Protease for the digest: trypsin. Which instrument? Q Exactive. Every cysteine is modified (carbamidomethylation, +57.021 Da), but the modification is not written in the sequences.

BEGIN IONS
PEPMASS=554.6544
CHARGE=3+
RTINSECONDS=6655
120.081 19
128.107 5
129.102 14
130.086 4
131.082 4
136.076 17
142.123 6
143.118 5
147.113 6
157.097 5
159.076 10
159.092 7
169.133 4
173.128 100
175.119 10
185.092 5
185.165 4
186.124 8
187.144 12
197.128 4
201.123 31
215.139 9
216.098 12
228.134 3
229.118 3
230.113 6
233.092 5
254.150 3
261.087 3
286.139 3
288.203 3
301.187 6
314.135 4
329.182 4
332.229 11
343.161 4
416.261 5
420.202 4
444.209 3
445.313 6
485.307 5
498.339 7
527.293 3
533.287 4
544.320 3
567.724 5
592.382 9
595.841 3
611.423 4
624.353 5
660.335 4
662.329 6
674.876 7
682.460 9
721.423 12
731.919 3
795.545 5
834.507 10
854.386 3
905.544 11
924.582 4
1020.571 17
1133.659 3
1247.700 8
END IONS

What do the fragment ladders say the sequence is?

For precursor m/z 554.6544 and charge 3+: neutral mass 1660.941 Da.

y series, reading in from the C-terminus, initial value water plus a proton (19.018):
y1 147.113: +128.095 = K
y3 332.229: +185.116 = maybe G + K; order not shown
y4 445.313: +113.084 = L/I
y5 592.382: +147.069 = F
y6 721.423: +129.041 = E
y7 834.507: +113.084 = L/I
y8 905.544: +71.037 = A
y9 1020.571: +115.027 = D
y10 1133.659: +113.088 = L/I
y? 1247.700: +114.041 = possibly N, or G + G
MH+ - last y ion: 414.25 = residues not identified by this step

Sequence with mass gaps: [gap 414.25][gap 114.041]LDALEFL[gap 185.116]K. Mass does not tell L from I, so L stands for either.

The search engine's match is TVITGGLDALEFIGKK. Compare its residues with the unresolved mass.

TVIT weighs 414.248, for the gap of 414.25.
GG weighs 114.043, for the gap of 114.041.
GK weighs 185.116, for the gap of 185.116.
Total: 1660.940 Da calculated, 1660.941 Da from the precursor.

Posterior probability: 0.99
Marked peaks:
mz,ion
120.081,imm F
129.102,y1-H2O
130.086,y1-NH3
131.082,int(TG-CO)
147.113,y1
159.076,int(TG)
173.128,a2
186.124,int(GK)
187.144,int(IT-CO)
197.128,int(IT-H2O)
201.123,b2
215.139,int(IT)
216.098,int(TGG)
228.134,int(GGL)
229.118,int(LD)
286.139,int(GLD)
329.182,int(ITGG)
332.229,y3
343.161,int(GGLD)
445.313,y4
592.382,y5
595.841,y11++
624.353,y12++
674.876,y13++
721.423,y6
834.507,y7
905.544,y8
1020.571,y9
1133.659,y10
1247.700,y12